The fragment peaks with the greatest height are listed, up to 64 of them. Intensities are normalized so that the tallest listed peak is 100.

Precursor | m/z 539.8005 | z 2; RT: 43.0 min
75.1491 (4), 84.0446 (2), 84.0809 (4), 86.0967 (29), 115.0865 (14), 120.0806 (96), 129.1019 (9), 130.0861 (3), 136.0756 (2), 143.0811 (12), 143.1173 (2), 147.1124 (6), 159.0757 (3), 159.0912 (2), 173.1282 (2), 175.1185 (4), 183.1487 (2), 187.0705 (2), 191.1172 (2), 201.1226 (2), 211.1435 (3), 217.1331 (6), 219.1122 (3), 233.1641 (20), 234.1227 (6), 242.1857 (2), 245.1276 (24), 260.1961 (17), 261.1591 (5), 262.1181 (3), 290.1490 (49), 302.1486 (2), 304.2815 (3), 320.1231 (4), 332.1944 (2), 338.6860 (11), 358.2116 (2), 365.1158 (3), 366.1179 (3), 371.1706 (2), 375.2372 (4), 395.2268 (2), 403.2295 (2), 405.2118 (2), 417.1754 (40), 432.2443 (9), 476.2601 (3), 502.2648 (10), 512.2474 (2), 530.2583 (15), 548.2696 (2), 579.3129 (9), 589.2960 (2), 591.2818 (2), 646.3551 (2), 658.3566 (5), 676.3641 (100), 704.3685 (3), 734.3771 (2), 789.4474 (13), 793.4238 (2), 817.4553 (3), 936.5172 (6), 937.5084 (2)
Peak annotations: 147.1124 is y1 +K, 260.1961 is y2 +I, 432.2443 is y4 +GD, 579.3129 is y5 +F, 676.3641 is y6 +P, 338.6860 is y6^2+, 789.4474 is y7 +L, 395.2268 is y7^2+, 936.5172 is y8 +F, 143.0811 is b2 +AA, 290.1490 is b3 +F, 403.2295 is b4 +L, 704.3685 is b7 +PFG, 129.1019 is y1-H2O, 130.0861 is y1-NH3, 242.1857 is y2-H2O, 658.3566 is y6-H2O, 115.0865 is a2, 375.2372 is a4, 183.1487 is int LP-CO, 191.1172 is int AF-CO, 211.1435 is int LP, 217.1331 is int PF-CO, 219.1122 is int AF, 233.1641 is int FL-CO, 245.1276 is int PF, 261.1591 is int FL, 302.1486 is int PFG, 320.1231 is int FGD, 332.1944 is int AFL, 358.2116 is int FLP, 417.1754 is int PFGD, 530.2583 is int PFGDI, 84.0809 is imm(K-NH3), 86.0967 is imm(L/I), 120.0806 is imm(F)
Putative peptide: AAFLPFGDIK
ID confidence: secure, 99%
Mods: none; Chemical formula: C53H79N11O13; Precursor error: +0.5 ppm; Source protein: Putative peptidyl-prolyl cis-trans isomerase E (TGGT1_268750, A0A125YIH7); Location: 39-48; Taxon: Toxoplasma gondii; Neutral mass: 1077.586 Da; Stretches of unproven order: none

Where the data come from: This sample is of Toxoplasma gondii GT1 origin. Sample conditions: material: tachyzoites. The protease here was trypsin. Measured on Q Exactive.